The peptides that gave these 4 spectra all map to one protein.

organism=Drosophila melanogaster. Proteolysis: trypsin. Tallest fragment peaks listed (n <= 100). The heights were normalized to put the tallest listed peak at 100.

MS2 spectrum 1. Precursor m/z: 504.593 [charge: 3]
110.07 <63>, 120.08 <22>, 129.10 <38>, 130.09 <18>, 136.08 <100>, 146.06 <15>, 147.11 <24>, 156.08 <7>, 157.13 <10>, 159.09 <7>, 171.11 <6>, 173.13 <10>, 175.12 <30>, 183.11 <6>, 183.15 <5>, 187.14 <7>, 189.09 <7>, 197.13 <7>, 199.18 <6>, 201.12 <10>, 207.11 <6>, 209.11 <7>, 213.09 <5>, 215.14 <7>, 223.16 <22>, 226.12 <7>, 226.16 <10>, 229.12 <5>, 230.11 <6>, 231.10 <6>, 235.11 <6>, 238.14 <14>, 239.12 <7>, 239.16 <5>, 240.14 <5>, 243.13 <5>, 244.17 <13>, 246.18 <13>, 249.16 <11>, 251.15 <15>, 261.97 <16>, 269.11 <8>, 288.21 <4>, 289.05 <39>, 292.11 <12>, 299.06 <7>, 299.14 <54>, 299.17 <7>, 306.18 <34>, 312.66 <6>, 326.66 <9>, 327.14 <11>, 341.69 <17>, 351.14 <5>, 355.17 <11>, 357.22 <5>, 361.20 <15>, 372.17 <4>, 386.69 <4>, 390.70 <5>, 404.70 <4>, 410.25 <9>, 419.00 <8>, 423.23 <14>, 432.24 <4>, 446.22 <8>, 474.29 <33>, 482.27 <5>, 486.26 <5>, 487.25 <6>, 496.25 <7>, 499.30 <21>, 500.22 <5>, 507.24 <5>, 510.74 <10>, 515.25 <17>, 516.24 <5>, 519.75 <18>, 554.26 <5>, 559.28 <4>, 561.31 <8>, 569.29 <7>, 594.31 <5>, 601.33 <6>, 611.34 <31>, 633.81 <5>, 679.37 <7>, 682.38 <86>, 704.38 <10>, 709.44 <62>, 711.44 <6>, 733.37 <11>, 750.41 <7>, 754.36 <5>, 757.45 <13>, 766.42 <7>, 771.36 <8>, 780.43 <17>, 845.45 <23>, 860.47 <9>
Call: HMFVHGVTEVEVK, probability 0.99
Labelled peaks:
110.07	Imm-H
120.08	Imm-F
129.10	y1-H2O+
130.09	y1-NH3+
147.11	y1+
246.18	y2+
269.11	b2+
326.66	b5++
355.17	b6++
357.22	y3-H2O+
404.70	b7++
446.22	b8-H2O++
474.29	y4+
487.25	a4+
510.74	b9-H2O++
515.25	b4+
519.75	b9++
633.81	b11++
704.38	y6+
860.47	y8+

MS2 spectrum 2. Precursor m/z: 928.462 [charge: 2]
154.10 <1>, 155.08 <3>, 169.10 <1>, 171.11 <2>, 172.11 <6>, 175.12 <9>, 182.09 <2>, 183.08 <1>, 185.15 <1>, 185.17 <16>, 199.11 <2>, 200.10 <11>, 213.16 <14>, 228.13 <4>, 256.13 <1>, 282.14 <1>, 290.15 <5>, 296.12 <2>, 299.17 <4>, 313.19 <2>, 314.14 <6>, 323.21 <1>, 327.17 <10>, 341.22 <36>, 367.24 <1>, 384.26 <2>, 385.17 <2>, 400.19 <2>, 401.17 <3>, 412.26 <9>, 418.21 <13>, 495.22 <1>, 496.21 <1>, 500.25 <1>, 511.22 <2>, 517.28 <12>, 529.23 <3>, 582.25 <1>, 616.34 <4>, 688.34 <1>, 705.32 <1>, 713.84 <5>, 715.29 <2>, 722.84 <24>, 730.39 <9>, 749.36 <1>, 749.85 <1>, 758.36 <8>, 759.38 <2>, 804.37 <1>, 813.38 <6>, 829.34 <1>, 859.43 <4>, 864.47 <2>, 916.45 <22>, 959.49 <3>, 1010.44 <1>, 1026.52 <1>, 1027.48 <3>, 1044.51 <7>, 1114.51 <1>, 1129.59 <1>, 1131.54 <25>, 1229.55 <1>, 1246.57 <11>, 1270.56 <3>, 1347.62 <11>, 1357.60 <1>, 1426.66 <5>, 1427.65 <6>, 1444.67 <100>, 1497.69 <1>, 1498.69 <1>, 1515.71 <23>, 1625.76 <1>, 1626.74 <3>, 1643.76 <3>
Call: LVQAPTDSQGENVVQDR, probability 0.99
Labelled peaks:
169.10	internal-AP
171.11	internal-PT-CO
172.11	internal-QA-CO
175.12	y1+
185.17	a2+
199.11	internal-PT
200.10	internal-QA
213.16	b2+
228.13	internal-VQ
290.15	y2+
296.12	internal-PTD-H2O
299.17	internal-VQA
313.19	internal-NVV
314.14	internal-PTD
323.21	b3-H2O+
341.22	b3+
384.26	a4+
385.17	internal-APTD
401.17	internal-PTDS
412.26	b4+
418.21	y3+
500.25	y4-NH3+
517.28	y4+
529.23	internal-PTDSQ
616.34	y5+
713.84	y13-H2O++
722.84	y13++
730.39	y6+
749.36	y14-H2O++
749.85	y14-NH3++
758.36	y14++
813.38	y15-H2O++
859.43	y7+
916.45	y8+
1027.48	y9-NH3+
1044.51	y9+
1114.51	y10-NH3+
1131.54	y10+
1229.55	y11-NH3+
1246.57	y11+
1347.62	y12+
1426.66	y13-H2O+
1427.65	y13-NH3+
1444.67	y13+
1497.69	y14-H2O+
1498.69	y14-NH3+
1515.71	y14+
1625.76	y15-H2O+
1626.74	y15-NH3+
1643.76	y15+

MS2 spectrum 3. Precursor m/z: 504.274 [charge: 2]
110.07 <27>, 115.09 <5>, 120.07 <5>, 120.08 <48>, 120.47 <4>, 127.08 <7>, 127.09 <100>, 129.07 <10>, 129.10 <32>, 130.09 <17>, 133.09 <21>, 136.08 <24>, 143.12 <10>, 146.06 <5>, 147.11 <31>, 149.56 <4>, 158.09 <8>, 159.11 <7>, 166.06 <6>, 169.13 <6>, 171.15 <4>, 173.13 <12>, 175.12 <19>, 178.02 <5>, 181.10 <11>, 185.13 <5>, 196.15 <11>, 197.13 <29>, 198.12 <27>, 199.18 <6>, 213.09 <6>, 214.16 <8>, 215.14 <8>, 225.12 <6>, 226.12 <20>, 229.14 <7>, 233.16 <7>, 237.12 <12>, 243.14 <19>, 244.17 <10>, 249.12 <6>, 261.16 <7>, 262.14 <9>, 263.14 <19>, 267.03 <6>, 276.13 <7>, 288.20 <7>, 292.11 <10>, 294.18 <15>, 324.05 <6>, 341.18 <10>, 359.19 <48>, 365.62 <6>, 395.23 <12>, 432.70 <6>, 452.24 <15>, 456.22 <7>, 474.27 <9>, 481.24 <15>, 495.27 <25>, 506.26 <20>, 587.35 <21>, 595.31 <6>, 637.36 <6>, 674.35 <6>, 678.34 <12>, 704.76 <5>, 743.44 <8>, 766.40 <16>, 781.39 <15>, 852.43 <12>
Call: QIEELTFK, probability 0.95
Labelled peaks:
120.08	Imm-F
129.10	y1-H2O+
130.09	y1-NH3+
147.11	y1+
214.16	a2+
225.12	b2-NH3+
294.18	y2+
395.23	y3+
495.27	p-H2O++
595.31	b5-H2O+
637.36	y5+
766.40	y6+

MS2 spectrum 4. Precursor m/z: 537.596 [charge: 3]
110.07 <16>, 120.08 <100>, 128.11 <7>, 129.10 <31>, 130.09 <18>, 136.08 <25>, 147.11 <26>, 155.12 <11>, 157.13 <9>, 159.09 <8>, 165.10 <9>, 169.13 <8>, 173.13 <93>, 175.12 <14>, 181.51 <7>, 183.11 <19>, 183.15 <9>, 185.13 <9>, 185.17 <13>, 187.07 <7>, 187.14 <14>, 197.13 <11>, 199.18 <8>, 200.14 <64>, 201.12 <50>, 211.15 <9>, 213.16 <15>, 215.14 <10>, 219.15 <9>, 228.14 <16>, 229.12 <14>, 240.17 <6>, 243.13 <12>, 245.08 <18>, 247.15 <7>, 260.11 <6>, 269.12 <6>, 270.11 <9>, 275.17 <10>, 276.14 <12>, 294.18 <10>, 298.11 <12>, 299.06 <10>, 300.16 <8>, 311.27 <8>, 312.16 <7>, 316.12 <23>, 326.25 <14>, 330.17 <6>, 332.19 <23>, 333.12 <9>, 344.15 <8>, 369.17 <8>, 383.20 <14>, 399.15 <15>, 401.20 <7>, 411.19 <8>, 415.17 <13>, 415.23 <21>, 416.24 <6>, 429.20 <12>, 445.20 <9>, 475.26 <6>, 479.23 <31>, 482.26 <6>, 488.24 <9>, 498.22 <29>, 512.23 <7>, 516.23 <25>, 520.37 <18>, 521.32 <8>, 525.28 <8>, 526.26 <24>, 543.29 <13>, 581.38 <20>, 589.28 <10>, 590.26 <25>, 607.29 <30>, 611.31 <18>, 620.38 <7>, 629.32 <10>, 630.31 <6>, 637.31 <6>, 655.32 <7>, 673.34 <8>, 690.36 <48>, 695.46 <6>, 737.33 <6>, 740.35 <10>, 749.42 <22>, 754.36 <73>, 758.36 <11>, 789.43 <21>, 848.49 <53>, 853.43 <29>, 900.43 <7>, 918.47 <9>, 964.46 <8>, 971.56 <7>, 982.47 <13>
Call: TVEDALEVFQM[Oxidation]GQK, probability 0.99
Labelled peaks:
120.08	Imm-F
129.10	y1-H2O+
130.09	y1-NH3+
147.11	y1+
157.13	internal-AL-CO
173.13	a2+
183.11	b2-H2O+
185.13	internal-AL
187.07	internal-DA
201.12	b2+
215.14	internal-LE-CO
219.15	internal-VF-CO
229.12	internal-VE
243.13	internal-LE
247.15	internal-VF
275.17	y2+
276.14	internal-FQ
298.11	internal-EDA-H2O
300.16	internal-DAL
312.16	b3-H2O+
316.12	internal-EDA
330.17	b3+
332.19	y3+
333.12	internal-QM[Oxidation]G
344.15	internal-VED
369.17	y6-NH3++
415.23	y4-CH4SO+
429.20	internal-EDAL
445.20	b4+
479.23	y4+
488.24	a5+
498.22	b5-H2O+
516.23	b5+
543.29	y5-CH4SO+
590.26	y5-NH3+
607.29	y5+
611.31	b6-H2O+
629.32	b6+
690.36	y6-CH4SO+
737.33	y6-NH3+
740.35	b7-H2O+
754.36	y6+
758.36	b7+
789.43	y7-CH4SO+
853.43	y7+
918.47	y8-CH4SO+
964.46	y8-H2O+
982.47	y8+

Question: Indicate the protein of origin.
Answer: Kinesin-like protein (pav, Q8SXT9).

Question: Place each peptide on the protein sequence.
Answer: HMFVHGVTEVEVK (271-283), TVEDALEVFQMGQK (284-297), LVQAPTDSQGENVVQDR (321-337), QIEELTFK (610-617).

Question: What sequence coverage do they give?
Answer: Coverage 6% (52/887 residues).